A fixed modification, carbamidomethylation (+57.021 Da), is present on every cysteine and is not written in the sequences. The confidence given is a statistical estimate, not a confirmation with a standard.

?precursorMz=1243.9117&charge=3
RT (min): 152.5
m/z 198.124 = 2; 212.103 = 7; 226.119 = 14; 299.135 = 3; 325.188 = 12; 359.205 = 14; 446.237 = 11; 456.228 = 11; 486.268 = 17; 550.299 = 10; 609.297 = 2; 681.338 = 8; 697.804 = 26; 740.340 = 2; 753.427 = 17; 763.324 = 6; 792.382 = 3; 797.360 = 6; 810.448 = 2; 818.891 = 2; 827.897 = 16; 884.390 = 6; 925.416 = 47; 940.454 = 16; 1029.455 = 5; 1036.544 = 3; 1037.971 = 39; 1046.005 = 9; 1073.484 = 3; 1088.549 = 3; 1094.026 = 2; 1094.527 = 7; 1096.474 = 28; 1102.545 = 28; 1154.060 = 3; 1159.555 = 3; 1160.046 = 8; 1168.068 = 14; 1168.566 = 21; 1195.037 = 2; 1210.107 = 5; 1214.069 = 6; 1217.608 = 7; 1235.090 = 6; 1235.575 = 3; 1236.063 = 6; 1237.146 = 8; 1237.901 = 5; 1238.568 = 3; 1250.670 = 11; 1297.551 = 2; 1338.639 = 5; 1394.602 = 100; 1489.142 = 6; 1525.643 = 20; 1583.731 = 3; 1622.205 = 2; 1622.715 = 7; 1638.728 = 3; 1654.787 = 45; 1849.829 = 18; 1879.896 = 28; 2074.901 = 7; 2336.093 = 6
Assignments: 198.124 = internal PQ-CO; 212.103 = internal PN; 226.119 = internal PQ; 299.135 = internal PSN; 325.188 = internal PNL; 359.205 = y3; 446.237 = y4; 456.228 = internal PNLM; 486.268 = b4; 550.299 = internal PQPNL; 609.297 = y5; 681.338 = internal PQPNLM; 697.804 = y13²⁺; 740.340 = y6; 753.427 = b7; 763.324 = y14²⁺; 792.382 = b16²⁺; 797.360 = y7; 810.448 = b8; 818.891 = b17-H2O²⁺; 827.897 = b17²⁺; 884.390 = y8; 925.416 = y17²⁺; 940.454 = b19²⁺; 1029.455 = y19-NH3²⁺; 1036.544 = b10; 1037.971 = y19²⁺; 1046.005 = b21²⁺; 1073.484 = y20²⁺; 1094.026 = b22-NH3²⁺; 1094.527 = b22-NH3²⁺ iso1; 1096.474 = y10; 1102.545 = b22²⁺; 1159.555 = b23-NH3²⁺; 1168.068 = b23²⁺; 1168.566 = b23²⁺ iso1; 1237.901 = precursor-NH3³⁺; 1297.551 = y12; 1338.639 = b13; 1394.602 = y13; 1525.643 = y14; 1638.728 = y15; 1654.787 = b17; 1849.829 = y17; 1879.896 = b19
What it could be: {"VRTEPGIGPEGNMSTGAPQPNLMPSNPDSGMYSPSR picked at isotope +1": 0.90}
Modifications: none | Calculated monoisotopic mass: 3727.7029 Da | Intensity explained: 86% | Bonds covered: 19 of 35 | Taxon: Homo sapiens

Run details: Source species: Homo sapiens. Sample conditions: material: cells; strain: 143B.TK- and its rho0 derivative (mixed); method: SILAC labelling, Q Exactive; silac mix: rho0 cells versus parental 143B.TK- cells. The sample was digested using trypsin. The experiment used HCD for fragmentation.